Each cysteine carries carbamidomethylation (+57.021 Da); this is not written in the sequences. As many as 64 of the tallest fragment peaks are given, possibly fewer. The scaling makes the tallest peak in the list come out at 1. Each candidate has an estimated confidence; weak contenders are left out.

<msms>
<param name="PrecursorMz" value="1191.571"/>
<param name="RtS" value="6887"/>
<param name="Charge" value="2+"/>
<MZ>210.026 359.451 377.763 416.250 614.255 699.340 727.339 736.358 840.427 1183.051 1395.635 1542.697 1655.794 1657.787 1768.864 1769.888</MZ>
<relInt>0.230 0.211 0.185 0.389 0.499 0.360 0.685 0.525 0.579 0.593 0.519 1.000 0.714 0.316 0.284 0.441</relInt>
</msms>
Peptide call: SSSGGTHLLFSNETLDSTEFPR
How sure: weak, 60%
Lower-ranked matches: none in contention
Fragment matches:
b_7 614.255
a_8 699.340
b_8 727.339
y_6 736.358
b_9 840.427
precursor-NH3 2+ 1183.051
y_12 1395.635
y_13 1542.697
y_14 1655.794
y_15 1768.864

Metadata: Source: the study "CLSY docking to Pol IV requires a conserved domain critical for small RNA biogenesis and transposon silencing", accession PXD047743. Origin (species): Arabidopsis thaliana. Recorded for this sample: material: flowers, immunoprecipitated. Enzyme: trypsin. Instrument = Q Exactive.